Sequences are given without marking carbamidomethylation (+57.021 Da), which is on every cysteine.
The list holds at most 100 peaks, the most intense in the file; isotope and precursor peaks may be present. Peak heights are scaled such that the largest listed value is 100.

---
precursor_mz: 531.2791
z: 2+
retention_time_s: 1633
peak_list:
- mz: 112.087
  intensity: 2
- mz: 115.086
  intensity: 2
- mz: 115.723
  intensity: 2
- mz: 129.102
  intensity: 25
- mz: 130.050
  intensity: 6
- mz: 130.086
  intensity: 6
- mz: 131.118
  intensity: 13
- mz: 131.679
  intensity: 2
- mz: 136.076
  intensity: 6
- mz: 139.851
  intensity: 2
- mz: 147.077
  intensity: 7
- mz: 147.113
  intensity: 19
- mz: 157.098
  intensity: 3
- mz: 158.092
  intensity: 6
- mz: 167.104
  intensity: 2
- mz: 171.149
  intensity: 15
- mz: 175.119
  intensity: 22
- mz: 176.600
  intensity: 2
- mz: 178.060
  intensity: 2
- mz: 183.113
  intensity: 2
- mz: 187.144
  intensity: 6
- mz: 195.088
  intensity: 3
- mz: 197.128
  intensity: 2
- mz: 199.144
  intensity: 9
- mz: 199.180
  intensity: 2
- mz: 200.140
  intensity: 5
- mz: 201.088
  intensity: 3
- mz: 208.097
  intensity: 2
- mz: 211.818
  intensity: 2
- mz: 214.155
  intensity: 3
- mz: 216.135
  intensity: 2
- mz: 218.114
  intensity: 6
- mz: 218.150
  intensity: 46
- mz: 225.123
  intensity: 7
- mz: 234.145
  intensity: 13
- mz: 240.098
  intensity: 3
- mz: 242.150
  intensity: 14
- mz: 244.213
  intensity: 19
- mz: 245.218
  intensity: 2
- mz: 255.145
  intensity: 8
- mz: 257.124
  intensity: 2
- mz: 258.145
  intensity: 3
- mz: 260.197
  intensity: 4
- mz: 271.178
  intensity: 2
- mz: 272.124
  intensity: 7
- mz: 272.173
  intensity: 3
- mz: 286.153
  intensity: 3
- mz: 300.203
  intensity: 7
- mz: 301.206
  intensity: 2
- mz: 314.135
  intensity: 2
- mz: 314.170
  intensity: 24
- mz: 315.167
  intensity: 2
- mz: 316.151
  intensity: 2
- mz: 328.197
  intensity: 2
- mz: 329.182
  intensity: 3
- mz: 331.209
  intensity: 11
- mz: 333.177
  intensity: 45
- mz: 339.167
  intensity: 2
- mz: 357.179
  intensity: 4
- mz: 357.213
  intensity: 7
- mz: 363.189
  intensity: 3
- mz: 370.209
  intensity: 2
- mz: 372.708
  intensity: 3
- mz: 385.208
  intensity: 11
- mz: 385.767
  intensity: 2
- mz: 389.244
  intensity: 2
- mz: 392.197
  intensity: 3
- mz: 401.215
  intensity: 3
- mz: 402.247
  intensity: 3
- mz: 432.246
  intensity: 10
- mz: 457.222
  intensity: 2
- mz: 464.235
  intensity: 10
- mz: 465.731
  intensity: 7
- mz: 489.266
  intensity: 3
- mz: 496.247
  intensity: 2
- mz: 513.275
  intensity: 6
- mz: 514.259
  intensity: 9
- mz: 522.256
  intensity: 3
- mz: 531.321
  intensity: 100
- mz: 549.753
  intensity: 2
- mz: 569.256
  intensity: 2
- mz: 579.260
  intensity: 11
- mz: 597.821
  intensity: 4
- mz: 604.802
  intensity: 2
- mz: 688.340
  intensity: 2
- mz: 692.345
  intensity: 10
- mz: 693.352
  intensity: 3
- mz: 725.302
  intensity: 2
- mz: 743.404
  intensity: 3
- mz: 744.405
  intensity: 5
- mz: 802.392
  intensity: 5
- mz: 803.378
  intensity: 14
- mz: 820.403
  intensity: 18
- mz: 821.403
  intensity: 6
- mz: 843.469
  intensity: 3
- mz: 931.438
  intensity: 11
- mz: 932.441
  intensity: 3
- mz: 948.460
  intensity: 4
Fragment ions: 129.102 (y1-H2O+), 130.086 (y1-NH3+), 147.113 (y1+), 214.155 (a2+), 216.135 (y2-H2O+), 225.123 (b2-NH3+), 234.145 (y2+), 242.150 (b2+), 357.179 (int(QID)), 363.189 (y3+), 370.209 (b3+), 464.235 (y4+), 465.731 (y8-H2O++), 579.260 (y5+), 692.345 (y6+), 693.352 (y6+ M+1), 802.392 (y7-H2O+), 803.378 (y7-NH3+), 820.403 (y7+), 821.403 (y7+ M+1), 931.438 (y8-NH3+), 932.441 (y8-NH3+ M+1), 948.460 (y8+)
Peptide call: IQQIDTESK (high, 99%)
Formula: C44H76N12O18
Theoretical neutral mass: 1060.5401 Da
Explained intensity: 27%
Observed mass: 1060.544 Da
Order taken from the database: none

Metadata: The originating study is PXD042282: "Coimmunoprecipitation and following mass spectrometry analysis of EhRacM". Sample origin: Entamoeba histolytica HM-1:IMSS. The sample: strain: HM-1:IMSS; material: trophozoites; genotype: HA-EhRacM overexpression; treatment: DSP crosslinking; medium: BIS medium; extract: anti-HA co-immunoprecipitation eluate. Protease used: trypsin. Mass spectrometer: Orbitrap Fusion Lumos.